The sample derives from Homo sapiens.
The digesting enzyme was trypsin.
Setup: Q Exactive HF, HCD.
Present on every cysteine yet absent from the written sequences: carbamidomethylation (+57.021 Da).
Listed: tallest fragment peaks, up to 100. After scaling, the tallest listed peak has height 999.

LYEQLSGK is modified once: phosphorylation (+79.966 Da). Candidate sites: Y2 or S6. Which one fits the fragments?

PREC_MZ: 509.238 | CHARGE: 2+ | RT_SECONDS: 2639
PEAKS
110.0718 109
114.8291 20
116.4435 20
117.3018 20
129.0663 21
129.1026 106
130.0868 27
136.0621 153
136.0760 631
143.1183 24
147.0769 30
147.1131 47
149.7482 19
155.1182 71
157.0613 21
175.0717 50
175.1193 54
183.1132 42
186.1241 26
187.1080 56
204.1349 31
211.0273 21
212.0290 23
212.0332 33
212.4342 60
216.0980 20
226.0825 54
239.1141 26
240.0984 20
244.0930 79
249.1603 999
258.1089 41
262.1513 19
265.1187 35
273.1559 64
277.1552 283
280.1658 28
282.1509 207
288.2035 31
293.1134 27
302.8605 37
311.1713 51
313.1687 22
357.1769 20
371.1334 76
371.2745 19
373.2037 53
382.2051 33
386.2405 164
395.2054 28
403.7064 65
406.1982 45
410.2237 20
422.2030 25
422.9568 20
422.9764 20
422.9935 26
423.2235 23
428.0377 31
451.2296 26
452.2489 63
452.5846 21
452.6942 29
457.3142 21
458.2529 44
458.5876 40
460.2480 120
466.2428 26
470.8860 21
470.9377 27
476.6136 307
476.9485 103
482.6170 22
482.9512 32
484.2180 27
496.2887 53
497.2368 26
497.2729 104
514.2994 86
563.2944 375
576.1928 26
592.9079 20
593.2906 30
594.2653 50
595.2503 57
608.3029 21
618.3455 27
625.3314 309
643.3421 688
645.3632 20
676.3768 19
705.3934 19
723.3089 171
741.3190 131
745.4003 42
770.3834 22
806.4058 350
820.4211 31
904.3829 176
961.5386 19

The modification is on S6: LYEQLS[Phospho]GK. With the modification on S6 there is a fit to b(2) at 277.1552, y(3) at 371.1334 and y(6) at 741.3190; with it on Y2 there is not.

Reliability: high, 99%
Fragment ions:
  147.1131 y(1)
  204.1349 y(2)
  371.1334 y(3)
  484.2180 y(4)
  741.3190 y(6)
  904.3829 y(7)
  452.6942 y(7)^2
  277.1552 b(2)
  406.1982 b(3)
  129.1026 y(1)-18
  130.0868 y(1)-17
  186.1241 y(2)-18
  187.1080 y(2)-17
  273.1559 y(3)-98
  386.2405 y(4)-98
  514.2994 y(5)-98
  594.2653 y(5)-18
  595.2503 y(5)-17
  643.3421 y(6)-98
  723.3089 y(6)-18
  806.4058 y(7)-98
  403.7064 y(7)-98^2
  249.1603 a(2)
  460.2480 p-98^2
  240.0984 internal EQ-18
  258.1089 internal EQ
  265.1187 internal YE-28
  293.1134 internal YE
  136.0760 imm Y